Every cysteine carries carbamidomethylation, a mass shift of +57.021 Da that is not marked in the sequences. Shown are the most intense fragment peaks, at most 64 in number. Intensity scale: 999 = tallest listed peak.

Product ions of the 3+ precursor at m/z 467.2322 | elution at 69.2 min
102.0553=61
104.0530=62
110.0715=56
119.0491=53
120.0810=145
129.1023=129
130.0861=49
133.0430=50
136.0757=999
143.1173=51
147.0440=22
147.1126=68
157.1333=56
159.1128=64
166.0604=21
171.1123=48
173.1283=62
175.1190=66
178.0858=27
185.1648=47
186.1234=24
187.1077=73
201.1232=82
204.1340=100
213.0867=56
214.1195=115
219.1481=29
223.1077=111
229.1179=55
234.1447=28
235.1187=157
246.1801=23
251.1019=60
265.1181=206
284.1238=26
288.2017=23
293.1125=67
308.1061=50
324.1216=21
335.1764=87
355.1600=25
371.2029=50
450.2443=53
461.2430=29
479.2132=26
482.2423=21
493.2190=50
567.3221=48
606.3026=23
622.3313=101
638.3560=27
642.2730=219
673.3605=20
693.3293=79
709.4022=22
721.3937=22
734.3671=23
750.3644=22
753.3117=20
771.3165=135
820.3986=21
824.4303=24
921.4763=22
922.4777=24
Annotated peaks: y1 147.1126; y2 234.1447; y3 371.2029; y5 567.3221; y6 638.3560; y7 709.4022; y8 824.4303; y9 921.4763; y9(2+) 461.2430; b2 251.1019; b4 479.2132; y1-18 129.1023; y1-17 130.0861; y4-18 450.2443; a2 223.1077; int(PDA) 284.1238; int(PDAA) 355.1600; immonium E 102.0553; immonium H 110.0715; immonium Y 136.0757; y9 M+1 922.4777
Matches:
1. YSVEPDAAVPHSK, near certain, 99%
Calculated mass: 1398.6779 Da | Matched intensity: 42% | Backbone bonds with an ion: 9 of 12 | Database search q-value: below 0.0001 | Source protein: RL17, ribosomal protein 17-like 60S large ribosomal subunit (RL17, B8BY08) | Precursor neutral mass: 1398.675 Da
Probably co-isolated: YECFMGK (2+), giving y2 204.1340; b2 293.1125; y3 335.1764; y4 482.2423; y5 642.2730; y6 771.3165

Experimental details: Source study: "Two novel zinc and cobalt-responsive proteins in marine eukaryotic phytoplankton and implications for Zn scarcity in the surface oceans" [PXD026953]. Conditions of this sample: organism: Thalassiosira pseudonana; strain: CCMP1335; material: whole cells; treatment: zinc added (no cobalt); time: log phase; medium: EDTA-buffered trace metal seawater medium. The protease used was trypsin. MS instrument: Q Exactive.